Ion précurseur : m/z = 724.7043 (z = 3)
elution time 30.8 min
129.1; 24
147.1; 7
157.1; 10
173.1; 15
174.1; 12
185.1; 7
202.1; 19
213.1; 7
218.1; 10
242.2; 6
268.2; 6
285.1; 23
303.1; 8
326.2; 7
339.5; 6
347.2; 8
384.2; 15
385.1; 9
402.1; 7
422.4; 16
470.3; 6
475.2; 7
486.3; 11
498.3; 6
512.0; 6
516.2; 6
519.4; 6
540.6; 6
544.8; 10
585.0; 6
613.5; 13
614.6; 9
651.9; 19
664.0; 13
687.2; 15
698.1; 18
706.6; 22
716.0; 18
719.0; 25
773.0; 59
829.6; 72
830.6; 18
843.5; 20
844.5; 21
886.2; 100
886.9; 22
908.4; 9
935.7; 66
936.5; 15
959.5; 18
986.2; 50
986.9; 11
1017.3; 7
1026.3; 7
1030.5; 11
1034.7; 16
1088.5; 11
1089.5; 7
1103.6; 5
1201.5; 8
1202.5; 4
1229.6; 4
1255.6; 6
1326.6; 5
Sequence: NSTVLLSMTHEDQKLQEAK (confident, 99%)
PTMs: none
Elemental formula: C91H154N26O33S
Calculated mass: 2171.0892 Da
Explained intensity: 60%
Bonds covered: 14 of 18
Source protein: Rho guanine nucleotide exchange factor 5 (Arhgef5, E9Q7D5)
Location: 1145-1163
Observed mass: 2171.091 Da
What each peak is:
y(1)-H2O: 129.1
y(1): 147.1
b(2)-NH3: 185.1
b(2): 202.1
y(2): 218.1
b(3)-H2O: 285.1
b(3): 303.1
y(3): 347.2
b(4)-H2O: 384.2
b(4): 402.1
y(4): 475.2
b(5)-NH3: 498.3
y(9)²⁺: 544.8
y(10)²⁺: 613.5
y(11)²⁺: 664.0
p-H2O³⁺: 719.0
y(13)²⁺: 773.0
y(14)²⁺: 829.6
y(7): 844.5
y(15)²⁺: 886.2
y(16)²⁺: 935.7
y(8): 959.5
y(17)²⁺: 986.2
y(9): 1088.5
y(9) 13C: 1089.5
y(11): 1326.6

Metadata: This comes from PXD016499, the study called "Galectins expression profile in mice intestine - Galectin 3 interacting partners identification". The sample is from Mus musculus. Protease for the digest: trypsin. The spectra were recorded with HCD fragmentation. Expect fragment mass errors of up to 0.5 m/z.